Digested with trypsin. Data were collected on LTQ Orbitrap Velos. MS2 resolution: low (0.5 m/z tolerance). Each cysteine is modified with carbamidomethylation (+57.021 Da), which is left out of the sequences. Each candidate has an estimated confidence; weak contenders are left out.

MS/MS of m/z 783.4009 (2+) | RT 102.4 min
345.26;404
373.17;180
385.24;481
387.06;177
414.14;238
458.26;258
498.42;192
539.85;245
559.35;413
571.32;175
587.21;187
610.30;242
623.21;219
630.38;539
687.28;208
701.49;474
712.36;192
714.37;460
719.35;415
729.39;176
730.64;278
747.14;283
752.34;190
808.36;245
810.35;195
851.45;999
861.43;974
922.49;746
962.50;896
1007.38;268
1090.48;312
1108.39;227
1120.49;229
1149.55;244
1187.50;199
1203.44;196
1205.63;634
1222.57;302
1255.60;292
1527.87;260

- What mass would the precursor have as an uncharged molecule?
  Neutral mass: 1564.787 Da; formula: (m/z − 1.00728) × 2.

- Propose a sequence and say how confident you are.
  1) AAAFDQTCAATIVAR, 0.99

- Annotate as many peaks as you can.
  - y3, 345.26
- y4, 458.26
- y5, 559.35
- b6-NH3, 587.21
- y6, 630.38
- b7-H2O, 687.28
- y7, 701.49
- y13++, 712.36
- y8, 861.43
- y9, 962.50
- b10, 1007.38
- y10, 1090.48
- b11, 1108.39
- y11-H2O, 1187.50
- y11, 1205.63

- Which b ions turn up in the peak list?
  b10 and b11.

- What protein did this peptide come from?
  Protein transport protein SEC23 (CGC20_36060, A0A504XSN2), residues 768 to 782; the same sequence is also encoded elsewhere (other genes: 3).

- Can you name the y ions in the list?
  y3, y4, y5, y6, y7, y8, y9, y10, y11 and y13.

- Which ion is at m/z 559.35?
  m/z 559.35 is due to y5, that is, the last 5 residues (TIVAR), charge 1+.